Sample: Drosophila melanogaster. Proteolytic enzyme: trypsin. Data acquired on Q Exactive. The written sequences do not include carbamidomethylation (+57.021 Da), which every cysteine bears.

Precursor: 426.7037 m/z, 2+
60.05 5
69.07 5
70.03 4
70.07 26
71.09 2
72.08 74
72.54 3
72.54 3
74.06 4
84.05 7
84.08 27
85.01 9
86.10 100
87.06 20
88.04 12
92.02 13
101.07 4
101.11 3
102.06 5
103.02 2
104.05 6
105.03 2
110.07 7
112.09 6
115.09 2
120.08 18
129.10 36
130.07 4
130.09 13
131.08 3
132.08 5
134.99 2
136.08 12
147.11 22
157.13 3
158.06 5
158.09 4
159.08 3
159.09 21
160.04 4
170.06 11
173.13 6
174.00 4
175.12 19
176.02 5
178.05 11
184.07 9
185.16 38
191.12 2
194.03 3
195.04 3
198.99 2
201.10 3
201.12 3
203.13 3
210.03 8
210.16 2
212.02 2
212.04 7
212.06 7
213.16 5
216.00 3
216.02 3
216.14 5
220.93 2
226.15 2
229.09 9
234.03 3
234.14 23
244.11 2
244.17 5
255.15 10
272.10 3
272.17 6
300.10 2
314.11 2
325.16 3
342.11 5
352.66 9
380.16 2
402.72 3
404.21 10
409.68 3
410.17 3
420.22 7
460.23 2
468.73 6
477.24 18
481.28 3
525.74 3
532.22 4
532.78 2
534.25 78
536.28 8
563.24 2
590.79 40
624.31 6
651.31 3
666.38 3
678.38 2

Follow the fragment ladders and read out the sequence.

Converting the precursor at m/z 426.7037 (2+) to neutral mass gives 851.393 Da.

y ions: C-terminus first, starting mass water plus a proton (19.018):
y1 147.11: +128.09 = K
y2 234.14: +87.03 = S
y3 420.22: +186.08 = W
y4 477.24: +57.02 = G
y5 624.31: +147.07 = F
Remaining mass between the last y ion and MH+: 228.09 = a gap, perhaps M + P, or N + N

Partial sequence: <228.09>FGWSK.

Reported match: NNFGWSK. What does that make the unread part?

228.09: NN, 228.086 by calculation
Its calculated mass is 851.393 Da, and the precursor gives 851.393.

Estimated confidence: high
Peak labels:
m/z 129.10: y1-H2O
m/z 84.08: imm. K-NH3
m/z 234.14: y2
m/z 147.11: y1
m/z 159.09: imm. W
m/z 87.06: a1
m/z 120.08: imm. F
m/z 477.24: y4
m/z 130.09: y1-NH3
m/z 229.09: b2
m/z 212.06: b2-NH3
m/z 420.22: y3
m/z 624.31: y5
m/z 60.05: imm. S
m/z 216.14: y2-H2O
m/z 101.11: imm. K
m/z 201.10: a2